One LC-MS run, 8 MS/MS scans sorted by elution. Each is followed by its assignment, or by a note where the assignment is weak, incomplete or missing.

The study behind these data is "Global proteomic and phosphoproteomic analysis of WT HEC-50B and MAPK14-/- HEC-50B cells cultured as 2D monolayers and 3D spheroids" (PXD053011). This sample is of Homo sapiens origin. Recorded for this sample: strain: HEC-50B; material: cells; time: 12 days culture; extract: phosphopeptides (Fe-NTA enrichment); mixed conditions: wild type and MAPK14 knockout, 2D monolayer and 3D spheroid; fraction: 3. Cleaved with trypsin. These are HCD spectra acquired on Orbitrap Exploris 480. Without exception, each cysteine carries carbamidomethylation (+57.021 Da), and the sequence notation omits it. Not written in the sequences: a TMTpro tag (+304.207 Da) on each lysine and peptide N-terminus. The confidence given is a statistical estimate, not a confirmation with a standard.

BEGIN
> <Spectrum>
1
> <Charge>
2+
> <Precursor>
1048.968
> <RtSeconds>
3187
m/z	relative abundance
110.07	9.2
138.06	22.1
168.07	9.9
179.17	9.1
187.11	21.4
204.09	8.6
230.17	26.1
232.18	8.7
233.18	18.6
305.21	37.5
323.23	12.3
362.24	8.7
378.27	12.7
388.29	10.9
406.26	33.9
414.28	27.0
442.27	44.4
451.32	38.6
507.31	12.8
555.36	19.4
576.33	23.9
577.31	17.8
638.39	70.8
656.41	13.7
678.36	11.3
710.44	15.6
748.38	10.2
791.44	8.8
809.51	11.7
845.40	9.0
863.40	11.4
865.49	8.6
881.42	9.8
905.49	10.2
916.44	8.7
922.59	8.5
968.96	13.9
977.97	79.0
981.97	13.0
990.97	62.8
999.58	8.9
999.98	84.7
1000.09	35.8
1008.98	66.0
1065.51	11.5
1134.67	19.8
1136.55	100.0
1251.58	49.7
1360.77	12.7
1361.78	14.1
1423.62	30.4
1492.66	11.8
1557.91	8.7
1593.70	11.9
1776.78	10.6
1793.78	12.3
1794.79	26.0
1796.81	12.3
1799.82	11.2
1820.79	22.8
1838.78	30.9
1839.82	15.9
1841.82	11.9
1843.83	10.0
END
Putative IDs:
1. TTS[Phospho]GDDACNLTSFRPA (near certain)
Modifications: phosphorylation on S3; Chemical formula: C77[13C]7H135N22[15N]2O34PS; Calculated mass: 2095.9206 Da; Observed mass: 2095.921 Da; Termini: one end was not made by the enzyme
Assignments: 1136.55 is y10 | 999.98 is precursor-H3PO4++ | 1251.58 is y11 | 305.21 is intact tag | 406.26 is b1 | 1423.62 is y13 | 576.33 is b3-H3PO4 | 187.11 is y2 | 577.31 is y5 | 507.31 is b2 | 378.27 is a1 | 1593.70 is y15-H3PO4 | 1492.66 is y14-H3PO4 | 1065.51 is y9 | 863.40 is b6-H3PO4 | 678.36 is y6 | 748.38 is b5-H3PO4 | 905.49 is y8 | 791.44 is y7

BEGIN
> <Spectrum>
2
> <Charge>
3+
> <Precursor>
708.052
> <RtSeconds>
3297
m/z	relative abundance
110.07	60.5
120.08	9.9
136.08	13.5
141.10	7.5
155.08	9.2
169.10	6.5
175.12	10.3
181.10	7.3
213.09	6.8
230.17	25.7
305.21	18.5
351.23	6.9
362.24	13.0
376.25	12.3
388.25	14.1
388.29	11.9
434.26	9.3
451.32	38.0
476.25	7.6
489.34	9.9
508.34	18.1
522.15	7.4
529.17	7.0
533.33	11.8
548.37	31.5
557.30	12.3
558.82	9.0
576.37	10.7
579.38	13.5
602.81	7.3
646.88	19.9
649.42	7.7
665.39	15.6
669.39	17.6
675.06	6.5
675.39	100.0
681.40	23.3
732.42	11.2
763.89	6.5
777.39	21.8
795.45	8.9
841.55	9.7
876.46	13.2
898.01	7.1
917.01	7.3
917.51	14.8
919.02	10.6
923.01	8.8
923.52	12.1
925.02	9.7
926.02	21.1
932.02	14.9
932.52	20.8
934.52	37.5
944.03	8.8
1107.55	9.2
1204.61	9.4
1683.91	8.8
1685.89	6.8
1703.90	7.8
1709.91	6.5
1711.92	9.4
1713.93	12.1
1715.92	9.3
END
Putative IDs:
1. ALSSS[Phospho]LRDLSEAGK (likely)
2. ALSS[Phospho]SLRDLSEAGK (long shot)
Positional isomers that this scan does not fully resolve.
Observed mass: 2121.134 Da
Assignments for the leading candidate: 675.39 is precursor-H3PO4+++ | 451.32 is y1 | 548.37 is a3 | 646.88 is y9++ | 305.21 is intact tag | 508.34 is y2 | 579.38 is y3 | 376.25 is b1 | 732.42 is b5-H3PO4 | 576.37 is b3 | 489.34 is b2 | 558.82 is b8-H3PO4++ | 795.45 is y5

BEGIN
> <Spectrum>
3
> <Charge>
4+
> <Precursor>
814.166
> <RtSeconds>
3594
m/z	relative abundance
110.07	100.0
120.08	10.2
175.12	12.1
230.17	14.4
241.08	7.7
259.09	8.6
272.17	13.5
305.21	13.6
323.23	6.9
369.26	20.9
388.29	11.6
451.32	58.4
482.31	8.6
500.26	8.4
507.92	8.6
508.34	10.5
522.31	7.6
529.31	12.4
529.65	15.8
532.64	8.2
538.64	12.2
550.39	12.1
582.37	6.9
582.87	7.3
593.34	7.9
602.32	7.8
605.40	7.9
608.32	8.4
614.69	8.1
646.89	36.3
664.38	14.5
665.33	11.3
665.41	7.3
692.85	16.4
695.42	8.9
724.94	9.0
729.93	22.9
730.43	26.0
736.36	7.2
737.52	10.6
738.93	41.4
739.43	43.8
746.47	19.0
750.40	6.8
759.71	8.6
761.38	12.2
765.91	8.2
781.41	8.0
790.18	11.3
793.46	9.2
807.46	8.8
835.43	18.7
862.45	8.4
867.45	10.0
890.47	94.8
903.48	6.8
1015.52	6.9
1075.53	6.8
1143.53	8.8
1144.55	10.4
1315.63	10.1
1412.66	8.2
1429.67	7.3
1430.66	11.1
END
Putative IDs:
1. KPELSEPSHLNGPSS[Phospho]DPEAAFLSR (toss-up)
2. KPELSEPSHLNGPS[Phospho]SDPEAAFLSR (toss-up)
Positional isomers that this scan does not fully resolve.
Observed mass: 3252.635 Da
Assignments for the leading candidate: 110.07 is H immonium | 890.47 is y8 | 739.43 is b8++ M+1 | 738.93 is b8++ | 646.89 is b6++ | 730.43 is b8-H2O++ M+1 | 729.93 is b8-H2O++ | 369.26 is b1++ | 664.38 is y6 | 305.21 is intact tag | 538.64 is b9+++ | 175.12 is y1 | 1430.66 is y14-H3PO4 M+1 | 737.52 is b1 | 120.08 is F immonium | 1315.63 is y13-H3PO4 | 695.42 is b7++ | 807.46 is b9++ | 482.31 is b3++ | 593.34 is y5 | 522.31 is y4 | 1429.67 is y14-H3PO4 | 582.87 is b5++ M+1 | 582.37 is b5++

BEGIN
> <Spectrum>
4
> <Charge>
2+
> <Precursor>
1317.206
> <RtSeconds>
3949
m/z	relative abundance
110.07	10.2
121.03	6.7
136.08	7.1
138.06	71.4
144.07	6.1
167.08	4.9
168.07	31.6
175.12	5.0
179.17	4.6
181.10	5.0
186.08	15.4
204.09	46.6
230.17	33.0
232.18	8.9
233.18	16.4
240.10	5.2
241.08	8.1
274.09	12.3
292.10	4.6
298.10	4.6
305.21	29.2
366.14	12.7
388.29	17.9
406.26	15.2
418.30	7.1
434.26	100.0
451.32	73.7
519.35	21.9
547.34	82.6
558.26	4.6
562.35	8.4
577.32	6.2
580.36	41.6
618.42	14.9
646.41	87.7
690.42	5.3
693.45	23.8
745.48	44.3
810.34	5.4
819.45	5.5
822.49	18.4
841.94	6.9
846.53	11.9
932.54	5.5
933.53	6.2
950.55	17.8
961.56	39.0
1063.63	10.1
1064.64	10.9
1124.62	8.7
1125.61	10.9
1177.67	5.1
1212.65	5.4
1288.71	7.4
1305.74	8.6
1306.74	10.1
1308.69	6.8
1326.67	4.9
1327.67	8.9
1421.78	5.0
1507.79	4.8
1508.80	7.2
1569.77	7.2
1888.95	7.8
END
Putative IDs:
1. EIVVTDYSDQNLQELEK with an M+2 precursor (near certain)
Modifications: only the fixed ones; Chemical formula: C103[13C]14H189N23[15N]4O40; Calculated mass: 2630.3936 Da; Observed mass: 2632.397 Da (M+2 peak)
Assignments: 434.26 is b1 | 646.41 is b3 | 547.34 is b2 | 451.32 is y1 | 745.48 is b4 | 580.36 is y2 | 961.56 is b6 | 305.21 is intact tag | 693.45 is y3 | 519.35 is a2 | 822.49 is y4 | 950.55 is y5 | 406.26 is a1 | 618.42 is a3 | 846.53 is b5 | 1125.61 is b7 M+1 | 1064.64 is y6 M+1 | 1063.63 is y6 | 1306.74 is y8 M+1 | 1327.67 is b9 M+1 | 1124.62 is b7 | 1305.74 is y8 | 562.35 is y2-H2O | 1288.71 is y8-NH3 | 1508.80 is y10 M+1 | 136.08 is Y immonium | 933.53 is y5-H2O M+1 | 932.54 is y5-H2O | 1177.67 is y7 | 1326.67 is b9 | 1507.79 is y10

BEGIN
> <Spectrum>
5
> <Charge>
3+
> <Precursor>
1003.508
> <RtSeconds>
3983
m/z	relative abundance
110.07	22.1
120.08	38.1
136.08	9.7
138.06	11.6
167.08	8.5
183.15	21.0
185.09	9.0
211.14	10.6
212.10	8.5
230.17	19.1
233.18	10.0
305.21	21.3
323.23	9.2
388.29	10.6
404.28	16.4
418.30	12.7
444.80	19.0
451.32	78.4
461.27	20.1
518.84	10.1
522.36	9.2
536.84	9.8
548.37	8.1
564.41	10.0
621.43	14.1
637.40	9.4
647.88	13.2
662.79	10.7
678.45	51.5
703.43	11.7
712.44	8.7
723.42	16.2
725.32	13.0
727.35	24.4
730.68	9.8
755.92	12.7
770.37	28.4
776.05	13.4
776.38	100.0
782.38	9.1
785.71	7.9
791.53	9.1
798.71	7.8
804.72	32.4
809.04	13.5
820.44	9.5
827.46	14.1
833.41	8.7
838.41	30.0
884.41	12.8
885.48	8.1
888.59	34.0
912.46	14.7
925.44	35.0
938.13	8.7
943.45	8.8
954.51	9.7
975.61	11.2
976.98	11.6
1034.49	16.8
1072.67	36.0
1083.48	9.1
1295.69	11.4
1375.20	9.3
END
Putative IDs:
1. SS[Phospho]PSISPNTSFTSDGSPSPLGGIK (likely)
2. S[Phospho]SPSISPNTSFTSDGSPSPLGGIK (long shot)
Positional isomers that this scan does not fully resolve.
Observed mass: 3007.502 Da
Assignments for the leading candidate: 451.32 is y1 | 678.45 is y4 | 120.08 is F immonium | 1072.67 is y8 | 925.44 is b6-H2O | 888.59 is y6 | 838.41 is b5-H2O | 305.21 is intact tag | 461.27 is b2-H3PO4 | 444.80 is y6++ | 621.43 is y3 | 725.32 is b4-H2O | 975.61 is y7 | 564.41 is y2 | 536.84 is y8++ | 791.53 is y5 | 943.45 is b6

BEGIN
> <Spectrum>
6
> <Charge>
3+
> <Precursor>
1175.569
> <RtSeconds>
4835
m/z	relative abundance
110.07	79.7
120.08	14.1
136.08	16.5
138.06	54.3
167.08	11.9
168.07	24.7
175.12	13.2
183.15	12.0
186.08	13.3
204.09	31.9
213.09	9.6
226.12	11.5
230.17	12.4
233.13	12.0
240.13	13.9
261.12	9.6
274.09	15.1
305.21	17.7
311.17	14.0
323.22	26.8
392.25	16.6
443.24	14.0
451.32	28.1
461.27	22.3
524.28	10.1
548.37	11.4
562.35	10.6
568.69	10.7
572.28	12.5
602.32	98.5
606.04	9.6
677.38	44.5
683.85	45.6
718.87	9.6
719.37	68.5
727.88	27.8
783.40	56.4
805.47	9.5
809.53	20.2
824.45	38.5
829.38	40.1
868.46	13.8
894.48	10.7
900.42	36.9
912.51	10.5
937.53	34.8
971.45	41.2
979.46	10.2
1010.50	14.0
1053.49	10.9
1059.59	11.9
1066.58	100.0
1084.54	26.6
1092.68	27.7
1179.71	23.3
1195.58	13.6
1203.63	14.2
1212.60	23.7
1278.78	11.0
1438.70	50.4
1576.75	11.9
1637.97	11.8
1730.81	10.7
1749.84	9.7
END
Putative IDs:
1. SLGDFIEHYAQLGPSS[Phospho]PEQLAAGAEEGGGPR (likely)
2. SLGDFIEHYAQLGPS[Phospho]SPEQLAAGAEEGGGPR (long shot)
Positional isomers that this scan does not fully resolve.
Observed mass: 3523.685 Da
Assignments for the leading candidate: 1066.58 is b7 | 602.32 is b8++ | 110.07 is H immonium | 719.37 is b10++ | 783.40 is b11++ | 1438.70 is y15 | 683.85 is b9++ | 677.38 is b4 | 971.45 is y11 | 829.38 is y9 | 824.45 is b5 | 900.42 is y10 | 937.53 is b6 | 1084.54 is y12 | 1212.60 is y13 | 305.21 is intact tag | 392.25 is b1 | 136.08 is Y immonium | 1203.63 is b8 | 120.08 is F immonium | 443.24 is y5 | 868.46 is b13++ | 1195.58 is y13-NH3 | 175.12 is y1 | 572.28 is y6 | 562.35 is b3

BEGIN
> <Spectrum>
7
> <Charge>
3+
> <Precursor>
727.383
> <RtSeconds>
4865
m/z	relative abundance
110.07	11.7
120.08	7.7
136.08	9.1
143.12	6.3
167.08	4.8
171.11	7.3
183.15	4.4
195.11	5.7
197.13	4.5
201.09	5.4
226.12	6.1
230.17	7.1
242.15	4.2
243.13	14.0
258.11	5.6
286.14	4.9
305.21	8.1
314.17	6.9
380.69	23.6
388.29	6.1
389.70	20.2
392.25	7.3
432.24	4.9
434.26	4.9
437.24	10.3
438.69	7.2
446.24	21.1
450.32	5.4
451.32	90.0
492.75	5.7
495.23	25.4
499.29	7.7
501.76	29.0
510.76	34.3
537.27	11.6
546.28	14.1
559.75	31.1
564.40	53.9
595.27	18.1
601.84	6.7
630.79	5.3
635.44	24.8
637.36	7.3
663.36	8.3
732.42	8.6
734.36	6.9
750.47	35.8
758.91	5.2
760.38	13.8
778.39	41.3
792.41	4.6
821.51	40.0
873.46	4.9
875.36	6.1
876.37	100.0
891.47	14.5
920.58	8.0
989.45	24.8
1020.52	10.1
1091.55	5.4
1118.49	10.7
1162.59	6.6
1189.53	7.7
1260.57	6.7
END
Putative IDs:
1. STS[Phospho]TDLEAAVADALK (toss-up)
2. ST[Phospho]STDLEAAVADALK (long shot)
3. STST[Phospho]DLEAAVADALK (long shot)
4. S[Phospho]TSTDLEAAVADALK (long shot)
Positional isomers that this scan does not fully resolve.
Observed mass: 2179.127 Da
Assignments for the leading candidate: 876.37 is b5 | 451.32 is y1 | 564.40 is y2 | 778.39 is b5-H3PO4 | 821.51 is y5 | 750.47 is y4 | 989.45 is b6 | 635.44 is y3 | 891.47 is b6-H3PO4 | 243.13 is internal LE | 1118.49 is b7 | 1020.52 is b7-H3PO4 | 663.36 is b4-H3PO4 | 305.21 is intact tag | 920.58 is y6 | 1189.53 is b8 | 392.25 is b1 | 171.11 is internal AV | 314.17 is internal LEA | 1260.57 is b9 | 1162.59 is b9-H3PO4 | 143.12 is internal AV-CO | 258.11 is internal ADA | 201.09 is internal EA | 1091.55 is b8-H3PO4 | 286.14 is internal VAD | 242.15 is internal AAV

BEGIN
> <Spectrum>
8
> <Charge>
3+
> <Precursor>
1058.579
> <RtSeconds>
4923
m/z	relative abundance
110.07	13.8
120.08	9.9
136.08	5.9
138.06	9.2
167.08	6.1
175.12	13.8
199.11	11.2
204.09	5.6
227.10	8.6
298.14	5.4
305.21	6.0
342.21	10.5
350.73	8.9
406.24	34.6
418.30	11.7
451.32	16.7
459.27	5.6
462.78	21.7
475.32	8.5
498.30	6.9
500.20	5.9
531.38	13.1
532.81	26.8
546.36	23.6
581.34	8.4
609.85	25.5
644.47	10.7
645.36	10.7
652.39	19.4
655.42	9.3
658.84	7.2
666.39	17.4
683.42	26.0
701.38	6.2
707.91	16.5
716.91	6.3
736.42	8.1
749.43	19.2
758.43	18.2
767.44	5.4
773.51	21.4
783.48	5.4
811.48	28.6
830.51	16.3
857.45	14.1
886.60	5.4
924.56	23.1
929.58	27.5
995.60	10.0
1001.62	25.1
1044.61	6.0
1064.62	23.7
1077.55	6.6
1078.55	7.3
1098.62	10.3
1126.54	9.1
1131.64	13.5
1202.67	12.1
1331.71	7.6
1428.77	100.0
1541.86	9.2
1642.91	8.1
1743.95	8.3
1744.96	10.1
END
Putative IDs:
1. GLAHQLAS[Phospho]PGLTTLPEASDVGSITLALR with an M+1 precursor (very likely)
Modifications: phosphorylation on S8; Chemical formula: C130[13C]7H232N35[15N]2O46P; Calculated mass: 3171.6865 Da; Observed mass: 3172.715 Da (M+1 peak)
Assignments: 1428.77 is y14 | 406.24 is b5++ | 811.48 is b5 | 929.58 is y9 | 532.81 is b8-H3PO4++ | 683.42 is b4 | 609.85 is b10-H3PO4++ | 1064.62 is b8-H3PO4 | 546.36 is b3 | 924.56 is b6 | 462.78 is b6++ | 666.39 is b11-H3PO4++ | 830.51 is y8 | 110.07 is H immonium | 175.12 is y1 | 1131.64 is y11 | 1202.67 is y12 | 199.11 is internal PE-CO | 342.21 is b4++ | 1744.96 is y17 M+1 | 995.60 is b7 | 655.42 is a4 | 1541.86 is y15 | 227.10 is internal PE | 475.32 is b2 | 581.34 is b9-H3PO4++ | 1743.95 is y17 | 1642.91 is y16 | 1331.71 is y13 | 658.84 is b10++ | 498.30 is b7++ | 716.91 is b12-H3PO4++ | 305.21 is intact tag | 1044.61 is y10 | 500.20 is internal PEASD | 767.44 is b13-H3PO4++ | 298.14 is internal PEA | 783.48 is a5